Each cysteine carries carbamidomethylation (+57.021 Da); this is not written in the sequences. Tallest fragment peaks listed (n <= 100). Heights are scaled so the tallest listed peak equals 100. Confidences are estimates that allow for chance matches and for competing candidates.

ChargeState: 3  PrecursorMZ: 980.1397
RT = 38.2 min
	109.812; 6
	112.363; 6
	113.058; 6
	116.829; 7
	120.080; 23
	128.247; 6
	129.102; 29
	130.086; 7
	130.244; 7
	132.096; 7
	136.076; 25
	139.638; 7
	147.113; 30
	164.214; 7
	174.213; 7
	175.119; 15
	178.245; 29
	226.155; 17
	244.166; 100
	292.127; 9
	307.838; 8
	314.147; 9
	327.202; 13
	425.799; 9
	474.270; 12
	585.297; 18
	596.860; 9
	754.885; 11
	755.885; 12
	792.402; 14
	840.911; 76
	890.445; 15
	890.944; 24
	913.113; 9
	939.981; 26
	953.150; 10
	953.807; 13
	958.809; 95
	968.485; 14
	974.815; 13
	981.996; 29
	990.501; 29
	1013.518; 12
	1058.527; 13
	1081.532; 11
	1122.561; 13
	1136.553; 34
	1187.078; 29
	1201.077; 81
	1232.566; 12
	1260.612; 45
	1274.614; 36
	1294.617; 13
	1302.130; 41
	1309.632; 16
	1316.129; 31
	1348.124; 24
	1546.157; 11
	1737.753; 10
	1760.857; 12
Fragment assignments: 120.08 = imm F; 129.10 = y1-H2O; 130.09 = y1-NH3; 136.08 = imm Y; 147.11 = y1; 226.16 = y2-H2O; 244.17 = y2; 327.20 = y3-CH4SO; 474.27 = y4-CH4SO; 585.30 = b10 2+; 754.89 = b13 2+; 840.91 = b15 2+; 890.45 = b16 2+; 890.94 = b16 2+ iso1; 939.98 = b17 2+; 958.81 = precursor-CH4SO 3+; 982.00 = b18-NH3 2+; 990.50 = b18 2+; 1136.55 = b20 2+; 1201.08 = b21 2+; 1274.61 = b22 2+; 1309.63 = y11-CH4SO; 1348.12 = b23 2+
Interpretation: TREQCGPALRPIEGDVVTYEEFM(+15.99)PK
Confidence in the match: very likely
Other contenders: n/a
PTMs: oxidation on M23
Molecular formula: C127H200N34O42S2
Precursor error: -1.0 ppm
Bonds covered: 11 of 24
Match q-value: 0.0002
Observed mass: 2937.397 Da

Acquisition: In terms of species, the sample is from Prevotella intermedia ATCC 25611 = DSM 20706. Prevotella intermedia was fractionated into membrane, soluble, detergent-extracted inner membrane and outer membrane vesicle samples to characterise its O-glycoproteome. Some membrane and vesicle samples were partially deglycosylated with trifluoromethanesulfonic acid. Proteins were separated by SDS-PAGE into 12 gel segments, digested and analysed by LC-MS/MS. Conditions of this sample: strain: ATCC 25611. Digestion of the proteins employed trypsin. MS instrument: Orbitrap Fusion Lumos.